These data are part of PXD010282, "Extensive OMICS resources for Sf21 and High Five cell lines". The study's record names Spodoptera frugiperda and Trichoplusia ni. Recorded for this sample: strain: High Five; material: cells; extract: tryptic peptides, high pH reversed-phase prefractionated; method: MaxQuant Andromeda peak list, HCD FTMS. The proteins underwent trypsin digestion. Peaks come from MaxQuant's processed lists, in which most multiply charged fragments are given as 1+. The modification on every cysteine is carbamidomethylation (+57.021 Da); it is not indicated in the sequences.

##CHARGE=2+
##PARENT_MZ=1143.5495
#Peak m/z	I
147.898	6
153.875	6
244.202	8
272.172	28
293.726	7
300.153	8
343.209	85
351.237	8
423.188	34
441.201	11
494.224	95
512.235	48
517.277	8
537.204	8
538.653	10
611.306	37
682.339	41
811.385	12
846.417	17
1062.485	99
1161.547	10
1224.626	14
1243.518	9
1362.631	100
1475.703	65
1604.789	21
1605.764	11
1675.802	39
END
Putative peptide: [Gln->pyro-Glu]-QLESAVAEISNVSEGEMSVAPR
Assignment confidence: 99%
Other contenders: none
Molecular formula: C95H156N26O37S | Precursor mass error: -0.0 ppm | Explained intensity: 91% | Bond coverage: 11 of 21 | Order not shown by the fragments: Q1-S4, S10-N11, S13-E14, G15-V19, P21-R22
Marked peaks: 272.172 y(2), 300.153 int(VAE), 343.209 y(3), 423.188 b(4)-H2O, 441.201 b(4), 494.224 b(5)-H2O, 512.235 b(5), 611.306 b(6), 682.339 b(7), 811.385 b(8), 846.417 y(8), 1062.485 y(10), 1161.547 y(11), 1224.626 b(12), 1362.631 y(13), 1475.703 y(14), 1604.789 y(15), 1675.802 y(16)